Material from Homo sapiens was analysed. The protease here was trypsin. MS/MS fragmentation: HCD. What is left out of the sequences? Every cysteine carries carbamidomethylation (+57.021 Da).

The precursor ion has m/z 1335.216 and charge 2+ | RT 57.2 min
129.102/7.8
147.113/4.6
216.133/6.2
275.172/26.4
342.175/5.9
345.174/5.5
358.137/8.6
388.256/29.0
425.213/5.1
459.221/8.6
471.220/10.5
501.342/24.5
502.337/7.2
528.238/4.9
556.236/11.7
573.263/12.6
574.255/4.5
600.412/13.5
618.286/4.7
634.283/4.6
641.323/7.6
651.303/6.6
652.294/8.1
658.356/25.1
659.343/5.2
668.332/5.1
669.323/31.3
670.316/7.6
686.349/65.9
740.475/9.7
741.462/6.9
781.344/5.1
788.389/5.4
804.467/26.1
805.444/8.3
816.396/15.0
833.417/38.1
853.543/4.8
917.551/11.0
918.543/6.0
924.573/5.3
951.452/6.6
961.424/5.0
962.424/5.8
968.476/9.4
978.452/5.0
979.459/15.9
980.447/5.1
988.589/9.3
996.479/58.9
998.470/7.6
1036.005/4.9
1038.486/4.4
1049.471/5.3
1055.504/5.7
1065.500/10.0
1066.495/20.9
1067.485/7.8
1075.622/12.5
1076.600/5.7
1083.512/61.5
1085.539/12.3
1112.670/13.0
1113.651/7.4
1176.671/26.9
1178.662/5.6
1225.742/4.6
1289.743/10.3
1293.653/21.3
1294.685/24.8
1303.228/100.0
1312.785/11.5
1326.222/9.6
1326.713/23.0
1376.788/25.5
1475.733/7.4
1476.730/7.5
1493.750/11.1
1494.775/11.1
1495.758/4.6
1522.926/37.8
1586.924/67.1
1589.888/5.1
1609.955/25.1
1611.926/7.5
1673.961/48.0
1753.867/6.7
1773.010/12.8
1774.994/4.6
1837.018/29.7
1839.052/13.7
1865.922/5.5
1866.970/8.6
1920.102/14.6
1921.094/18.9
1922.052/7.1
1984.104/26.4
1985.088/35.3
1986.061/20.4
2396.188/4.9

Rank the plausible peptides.
SKENNIFYSPISITSALGM(ox)VLLGAK
Estimated confidence: 99%

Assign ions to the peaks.
1586.924 (y16), 686.349 (b6), 1083.512 (b9), 996.479 (b8), 1673.961 (y17), 833.417 (b7), 1522.926 (y16-CH4SO), 669.323 (b6-NH3), 1837.018 (y18), 388.256 (y4), 1176.671 (y12), 1984.104 (y19), 275.172 (y3), 804.467 (y8), 1376.788 (y14), 1609.955 (y17-CH4SO), 658.356 (a6), 501.342 (y5), 1326.713 (prec-NH3++), 1293.653 (b11), 1066.495 (b9-NH3), 979.459 (b8-NH3), 816.396 (b7-NH3), 600.412 (y6), 1112.670 (y12-CH4SO), 1773.010 (y18-CH4SO), 573.263 (b5), 1075.622 (y11), 556.236 (b5-NH3), 1312.785 (y14-CH4SO), 917.551 (y9), 471.220 (ENNI internal), 1289.743 (y13), 1065.500 (b9-H2O), 1326.222 (prec-H2O++), 988.589 (y10), 358.137 (ENN internal), 459.221 (b4), 129.102 (y1-H2O), 1476.730 (b13-NH3), 216.133 (b2), 342.175 (NNI internal), 345.174 (b3), 668.332 (b6-H2O), 147.113 (y1)